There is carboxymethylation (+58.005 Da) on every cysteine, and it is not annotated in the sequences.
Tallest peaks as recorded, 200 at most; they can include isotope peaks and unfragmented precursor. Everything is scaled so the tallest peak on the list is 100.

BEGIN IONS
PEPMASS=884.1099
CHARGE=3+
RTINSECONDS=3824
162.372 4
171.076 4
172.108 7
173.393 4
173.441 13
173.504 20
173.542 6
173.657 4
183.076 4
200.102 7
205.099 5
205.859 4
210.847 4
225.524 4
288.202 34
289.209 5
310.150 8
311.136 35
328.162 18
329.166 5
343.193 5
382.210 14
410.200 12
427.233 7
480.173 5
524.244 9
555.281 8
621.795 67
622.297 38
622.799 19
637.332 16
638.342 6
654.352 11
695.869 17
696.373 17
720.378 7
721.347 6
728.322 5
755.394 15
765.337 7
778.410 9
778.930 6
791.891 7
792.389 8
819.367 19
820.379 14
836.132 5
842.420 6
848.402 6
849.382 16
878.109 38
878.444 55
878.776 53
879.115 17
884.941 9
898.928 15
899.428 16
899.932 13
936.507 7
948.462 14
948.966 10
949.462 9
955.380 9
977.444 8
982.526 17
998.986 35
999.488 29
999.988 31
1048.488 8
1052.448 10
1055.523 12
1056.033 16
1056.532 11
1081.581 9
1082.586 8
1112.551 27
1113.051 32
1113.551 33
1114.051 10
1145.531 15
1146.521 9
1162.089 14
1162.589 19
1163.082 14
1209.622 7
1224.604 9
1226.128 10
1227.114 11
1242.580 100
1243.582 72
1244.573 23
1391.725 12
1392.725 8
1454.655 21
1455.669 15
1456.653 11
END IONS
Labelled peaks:
mz,ion
288.202,y2 +IR
819.367,y7
977.444,y9 +GT
1048.488,y10 +A
1145.531,y11 +P
1242.580,y12 +P
621.795,y12++
1454.655,y14 +PD
791.891,y15++ +K
849.382,y16++ +D
898.928,y17++ +V
948.462,y18++ +V
998.986,y19++ +T
1055.523,y20++ +L
1112.551,y21++ +N
1162.089,y22++ +V
1226.128,y23++ +Q
200.102,b2 +QA
328.162,b3 +Q
427.233,b4 +V
654.352,b6 +NL
755.394,b7 +T
183.076,b2-NH3
310.150,b3-H2O
311.136,b3-NH3
410.200,b4-NH3
524.244,b5-NH3
637.332,b6-NH3
936.507,b9-NH3
1391.725,b13-NH3
695.869,b13-H2O++
696.373,b13-NH3++
172.108,a2
878.109,parent-H2O+++
289.209,y2 iso1
329.166,b3 iso1
622.297,y12++ iso1
622.799,y12++ iso2
792.389,y15++ iso1
878.444,parent-H2O+++ iso1
878.776,parent-H2O+++ iso2
879.115,parent-H2O+++ iso3
899.428,y17++ iso1
899.932,y17++ iso2
948.966,y18++ iso1
949.462,y18++ iso2
999.488,y19++ iso1
999.988,y19++ iso2
1056.033,y20++ iso1
1056.532,y20++ iso2
1113.051,y21++ iso1
1113.551,y21++ iso2
1114.051,y21++ iso3
1162.589,y22++ iso1
1163.082,y22++ iso2
1243.582,y12 iso1
1392.725,b13-NH3 iso1
1455.669,y14 iso1
Interpretation: QAQVNLTVVDKPDPPAGTPCASDIR 99%
Modified residues: only the fixed ones
Chemical formula: C112H184N32O40S
Calculated mass: 2649.3068 Da
Error: +0.4 ppm
Matched intensity: 79%
Backbone bonds with an ion: 16 of 24
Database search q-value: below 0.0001
Order not shown by the fragments: Q1-A2, P12-D13, G17-T18, P19-D23, I24-R25

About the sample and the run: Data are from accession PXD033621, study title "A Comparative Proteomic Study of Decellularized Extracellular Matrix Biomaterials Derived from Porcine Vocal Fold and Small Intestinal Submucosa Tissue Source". Biological source: Sus scrofa. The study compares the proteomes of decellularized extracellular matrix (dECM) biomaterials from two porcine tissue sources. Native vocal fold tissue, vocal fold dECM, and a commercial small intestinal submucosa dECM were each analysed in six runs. Cleaved with trypsin. Source instrument: Orbitrap Fusion.